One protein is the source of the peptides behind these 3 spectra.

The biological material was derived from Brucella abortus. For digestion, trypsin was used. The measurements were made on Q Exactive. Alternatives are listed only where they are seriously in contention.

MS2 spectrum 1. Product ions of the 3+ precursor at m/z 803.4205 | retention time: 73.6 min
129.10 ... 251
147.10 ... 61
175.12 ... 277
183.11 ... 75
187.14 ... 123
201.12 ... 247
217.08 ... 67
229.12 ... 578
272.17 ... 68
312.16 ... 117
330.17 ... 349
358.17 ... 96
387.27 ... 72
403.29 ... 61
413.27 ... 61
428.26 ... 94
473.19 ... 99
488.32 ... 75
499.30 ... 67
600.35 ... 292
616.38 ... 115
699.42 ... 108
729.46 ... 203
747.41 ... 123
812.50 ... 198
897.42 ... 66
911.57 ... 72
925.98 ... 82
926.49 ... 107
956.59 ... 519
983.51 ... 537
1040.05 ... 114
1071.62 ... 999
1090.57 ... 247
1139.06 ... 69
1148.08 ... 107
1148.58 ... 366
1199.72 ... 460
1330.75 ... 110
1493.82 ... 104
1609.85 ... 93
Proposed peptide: IDTLDELDYMKN(+0.98)GGILQTVLR
Reliability: 99%
Ions assigned: y1 175.12, a2 201.12, DT internal 217.08, b2 229.12, b3-H2O 312.16, b3 330.17, y3 387.27, y7-NH3²⁺ 413.27, DELD internal 473.19, y4 488.32, y11²⁺ 600.35, y5 616.38, y6 729.46, y13²⁺ 747.41, b8-H2O 897.42, y16²⁺ 925.98, y9 956.59, y17²⁺ 983.51, y18²⁺ 1040.05, y10 1071.62, y19²⁺ 1090.57, y20-H2O²⁺ 1139.06, y20²⁺ 1148.08, y11 1199.72, y12 1330.75, y13 1493.82

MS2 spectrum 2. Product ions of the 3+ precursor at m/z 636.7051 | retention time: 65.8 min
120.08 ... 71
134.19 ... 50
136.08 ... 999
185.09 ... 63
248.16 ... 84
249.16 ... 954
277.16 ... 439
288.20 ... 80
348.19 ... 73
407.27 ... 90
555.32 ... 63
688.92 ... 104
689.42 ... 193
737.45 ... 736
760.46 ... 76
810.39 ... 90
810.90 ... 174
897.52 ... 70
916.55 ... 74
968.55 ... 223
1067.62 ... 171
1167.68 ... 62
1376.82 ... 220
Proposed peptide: YLASPPLVVAHALAGTVTK
Reliability: 99%
Ions assigned: imm(Y) 136.08, SP internal 185.09, y2 248.16, a2 249.16, b2 277.16, b3 348.19, PPLV internal 407.27, y14²⁺ 688.92, y7 689.42, y15²⁺ 737.45, y8 760.46, y9 897.52, y10 968.55, y11 1067.62, y14 1376.82

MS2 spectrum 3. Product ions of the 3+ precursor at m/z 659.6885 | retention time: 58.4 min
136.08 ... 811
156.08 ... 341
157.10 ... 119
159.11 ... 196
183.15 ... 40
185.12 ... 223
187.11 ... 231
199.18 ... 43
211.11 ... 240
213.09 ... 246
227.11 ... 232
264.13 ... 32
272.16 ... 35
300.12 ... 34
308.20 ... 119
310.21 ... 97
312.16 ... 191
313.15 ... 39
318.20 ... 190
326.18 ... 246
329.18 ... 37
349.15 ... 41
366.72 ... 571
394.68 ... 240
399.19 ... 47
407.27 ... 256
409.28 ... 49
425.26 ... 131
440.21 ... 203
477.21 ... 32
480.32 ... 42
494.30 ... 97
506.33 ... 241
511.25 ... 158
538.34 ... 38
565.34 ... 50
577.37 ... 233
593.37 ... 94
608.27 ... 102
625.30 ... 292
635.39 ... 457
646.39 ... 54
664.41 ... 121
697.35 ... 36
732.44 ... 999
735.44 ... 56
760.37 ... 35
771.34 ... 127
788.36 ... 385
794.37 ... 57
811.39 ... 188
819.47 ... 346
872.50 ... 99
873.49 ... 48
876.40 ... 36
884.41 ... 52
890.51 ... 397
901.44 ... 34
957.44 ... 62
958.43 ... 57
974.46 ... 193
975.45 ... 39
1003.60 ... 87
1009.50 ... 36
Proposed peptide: VSPDVQANYLASPPLVVAH
Reliability: 99%
Ions assigned: imm(Y) 136.08, y1 156.08, a2 159.11, b2 187.11, PD internal 213.09, y2 227.11, LAS internal 272.16, SPD internal 300.12, PPL internal 308.20, PLV internal 310.21, PDV internal 312.16, y6²⁺ 318.20, y3 326.18, ANY internal 349.15, y7²⁺ 366.72, b4 399.19, PPLV internal 407.27, y4 425.26, PDVQ internal 440.21, QANY internal 477.21, PPLVV internal 506.33, PDVQA internal 511.25, y5 538.34, PPLVVA internal 577.37, PDVQAN internal 625.30, y6 635.39, b7 697.35, y7 732.44, b8-NH3 794.37, b8 811.39, y8 819.47, y9-H2O 872.50, y9 890.51, b9-NH3 957.44, b9 974.46, y10 1003.60

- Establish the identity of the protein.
  Aconitate hydratase (acnA, Q57FS8).

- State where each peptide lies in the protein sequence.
  VSPDVQANYLASPPLVVAH (541-559), YLASPPLVVAHALAGTVTK (549-567), IDTLDELDYMKNGGILQTVLR (871-891).

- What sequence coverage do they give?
  5% of the protein: 48 of 895 residues.